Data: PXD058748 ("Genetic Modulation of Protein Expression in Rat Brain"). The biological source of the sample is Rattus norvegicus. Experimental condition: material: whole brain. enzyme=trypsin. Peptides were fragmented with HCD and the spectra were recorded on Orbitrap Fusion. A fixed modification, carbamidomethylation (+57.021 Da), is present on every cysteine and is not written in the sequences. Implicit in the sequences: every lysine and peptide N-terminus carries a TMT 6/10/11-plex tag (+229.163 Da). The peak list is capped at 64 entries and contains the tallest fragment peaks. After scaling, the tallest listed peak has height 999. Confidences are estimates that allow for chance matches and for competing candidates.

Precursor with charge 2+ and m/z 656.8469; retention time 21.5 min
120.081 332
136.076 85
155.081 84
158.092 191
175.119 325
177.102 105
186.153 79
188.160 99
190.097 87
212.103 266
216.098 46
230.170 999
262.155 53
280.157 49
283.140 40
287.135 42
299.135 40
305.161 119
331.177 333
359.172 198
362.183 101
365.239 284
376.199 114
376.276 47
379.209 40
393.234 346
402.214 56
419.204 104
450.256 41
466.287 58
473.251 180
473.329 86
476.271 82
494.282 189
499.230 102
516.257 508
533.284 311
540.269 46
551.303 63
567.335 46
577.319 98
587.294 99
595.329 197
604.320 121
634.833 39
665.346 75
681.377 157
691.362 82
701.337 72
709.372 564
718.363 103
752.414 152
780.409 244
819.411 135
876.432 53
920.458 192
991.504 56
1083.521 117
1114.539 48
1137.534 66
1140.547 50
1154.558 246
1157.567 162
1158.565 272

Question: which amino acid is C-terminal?
Arginine [R].

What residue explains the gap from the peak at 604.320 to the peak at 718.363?
The gap equals 114.043 and corresponds to asparagine (N), which has a residue mass of 114.043.

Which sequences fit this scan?
YTTNAPGGFR 0.99

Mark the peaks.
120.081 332 Imm-F
136.076 85 Imm-Y
155.081 84 internal PG
158.092 191 y1-17
175.119 325 y1
177.102 105 unknown
186.153 79 unknown
188.160 99 unknown
190.097 87 unknown
212.103 266 internal PGG
216.098 46 internal TN
230.170 999 cleaved tag
262.155 53 unknown
280.157 49 unknown
283.140 40 internal NAP
287.135 42 internal TNA
299.135 40 unknown
305.161 119 y2-17
331.177 333 unknown
359.172 198 internal PGGF
362.183 101 y3-17
365.239 284 a1
376.199 114 unknown
376.276 47 unknown
379.209 40 y3
393.234 346 b1
402.214 56 unknown
419.204 104 y4-17
450.256 41 unknown
466.287 58 a2
473.251 180 unknown
473.329 86 unknown
476.271 82 b2-18
494.282 189 b2
499.230 102 unknown
516.257 508 y5-17
533.284 311 y5
540.269 46 unknown
551.303 63 unknown
567.335 46 a3
577.319 98 b3-18
587.294 99 y6-17
595.329 197 b3
604.320 121 y6
634.833 39 unknown
665.346 75 unknown
681.377 157 a4
691.362 82 b4-18
701.337 72 y7-17
709.372 564 b4
718.363 103 y7
752.414 152 a5
780.409 244 b5
819.411 135 y8
876.432 53 unknown
920.458 192 y9
991.504 56 b8
1083.521 117 unknown
1114.539 48 unknown
1137.534 66 unknown
1140.547 50 unknown
1154.558 246 unknown
1157.567 162 unknown
1158.565 272 unknown

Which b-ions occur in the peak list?
b1, b2, b3, b4, b5 and b8.

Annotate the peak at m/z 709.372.
At m/z 709.372 the ion is b4, which denotes the first 4 residues (YTTN), charge 1+.